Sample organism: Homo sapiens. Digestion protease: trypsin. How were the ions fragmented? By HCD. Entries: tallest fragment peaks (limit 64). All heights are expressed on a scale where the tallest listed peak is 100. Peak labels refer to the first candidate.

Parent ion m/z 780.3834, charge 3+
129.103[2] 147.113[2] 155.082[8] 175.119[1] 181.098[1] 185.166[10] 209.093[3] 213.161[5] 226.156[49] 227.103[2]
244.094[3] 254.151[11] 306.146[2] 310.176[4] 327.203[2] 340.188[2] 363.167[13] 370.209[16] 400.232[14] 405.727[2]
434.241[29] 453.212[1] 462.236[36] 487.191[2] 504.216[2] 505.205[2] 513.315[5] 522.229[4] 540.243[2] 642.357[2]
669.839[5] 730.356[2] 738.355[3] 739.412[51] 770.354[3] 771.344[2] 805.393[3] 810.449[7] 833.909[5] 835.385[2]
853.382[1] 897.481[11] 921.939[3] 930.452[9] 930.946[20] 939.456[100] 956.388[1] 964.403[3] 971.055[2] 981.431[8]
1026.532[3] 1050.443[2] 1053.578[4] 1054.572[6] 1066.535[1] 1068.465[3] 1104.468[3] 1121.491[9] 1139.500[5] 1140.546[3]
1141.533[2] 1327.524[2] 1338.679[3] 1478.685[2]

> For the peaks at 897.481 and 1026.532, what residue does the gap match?
Observed difference: 129.051. Matching residue: glutamate (E). Residue mass: 129.043.

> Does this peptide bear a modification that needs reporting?
Yes. What should be reported: cyclisation to pyroglutamate on the N-terminus.

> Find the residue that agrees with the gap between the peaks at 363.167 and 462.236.
A gap of 99.069 fits valine (V), residue mass 99.068.

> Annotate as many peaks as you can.
ion	m/z
y1+ +R	175.119
y3+ +PQ	400.232
y4+ +L	513.315
y5+ +E	642.357
y6+ +P	739.412
y6++	370.209
y7+ +A	810.449
y7++	405.727
y8+ +S	897.481
y9+ +E	1026.532
y12+ +PTN	1338.679
y12++	669.839
y15++ +PSS	805.393
y16++ +G	833.909
y18++ +PN	939.456
b2+ +[-17.0265]-QP	209.093
b3+ +P	306.146
b4+ +G	363.167
b5+ +V	462.236
b8+ +PNG	730.356
y18-H2O++	930.452
y18-NH3++	930.946
a2+	181.098
a5+	434.241
internal PG	155.082
internal PE	227.103
internal NE	244.094
internal PGV	254.151
internal PEL	340.188
internal PNGPS	453.212
internal PNGPSS	540.243

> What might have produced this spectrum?
1. [-17.0265]-QPPGVPNGPSSPTNESAPELPQR - very strong, 99%

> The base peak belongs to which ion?
m/z 939.456 corresponds to y18++, i.e. the last 18 residues (PNGPSSPTNESAPELPQR), charge 2+.

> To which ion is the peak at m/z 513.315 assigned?
The signal at m/z 513.315 is annotated y4+: the last 4 residues (LPQR), charge 1+.

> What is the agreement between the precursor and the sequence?
Theoretical m/z 780.3803; mass error +4.0 ppm.